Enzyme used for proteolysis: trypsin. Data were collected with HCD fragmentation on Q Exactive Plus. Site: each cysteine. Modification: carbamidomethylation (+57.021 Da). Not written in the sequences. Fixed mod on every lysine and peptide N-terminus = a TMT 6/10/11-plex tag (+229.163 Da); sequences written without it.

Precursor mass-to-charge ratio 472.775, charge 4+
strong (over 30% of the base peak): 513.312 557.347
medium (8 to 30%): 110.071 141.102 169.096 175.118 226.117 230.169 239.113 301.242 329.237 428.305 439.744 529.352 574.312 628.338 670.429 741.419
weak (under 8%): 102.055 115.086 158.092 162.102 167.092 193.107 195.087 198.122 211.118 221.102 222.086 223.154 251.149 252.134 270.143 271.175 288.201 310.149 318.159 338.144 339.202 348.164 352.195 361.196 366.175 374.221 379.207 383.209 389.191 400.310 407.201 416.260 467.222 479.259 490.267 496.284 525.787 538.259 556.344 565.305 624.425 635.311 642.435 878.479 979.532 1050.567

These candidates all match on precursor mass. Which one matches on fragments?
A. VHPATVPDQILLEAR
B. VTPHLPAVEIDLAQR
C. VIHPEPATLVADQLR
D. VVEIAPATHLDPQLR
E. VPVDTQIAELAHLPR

The answer is D. The b and y ion matches total 2 for A, 3 for B, 4 for C, 18 for D and 2 for E.

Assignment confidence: confident
Peaks accounted for: 175.118 (y1) | 288.201 (y2) | 416.260 (y3) | 513.312 (y4) | 628.338 (y5) | 741.419 (y6) | 878.479 (y7) | 439.744 (y7 2+) | 979.532 (y8) | 490.267 (y8 2+) | 1050.567 (y9) | 525.787 (y9 2+) | 574.312 (y10 2+) | 383.209 (y10 3+) | 329.237 (b1) | 428.305 (b2) | 557.347 (b3) | 670.429 (b4) | 158.092 (y1-NH3) | 271.175 (y2-NH3) | 496.284 (y4-NH3) | 565.305 (y10-H2O 2+) | 301.242 (a1) | 400.310 (a2) | 529.352 (a3) | 642.435 (a4) | 141.102 (AP-CO internal) | 169.096 (AP internal) | 198.122 (PQ-CO internal) | 211.118 (TH-CO internal) | 221.102 (TH-H2O internal) | 223.154 (HL-CO internal) | 226.117 (PQ internal) | 239.113 (TH internal) | 251.149 (HL internal) | 252.134 (PAT-H2O internal) | 270.143 (PAT internal) | 310.149 (ATH internal) | 339.202 (PQL internal) | 352.195 (THL internal) | 366.175 (HLD internal) | 407.201 (PATH internal) | 467.222 (THLD internal) | 635.311 (PATHLD internal) | 102.055 (Imm-E) | 110.071 (Imm-H) | 230.169 (intact tag)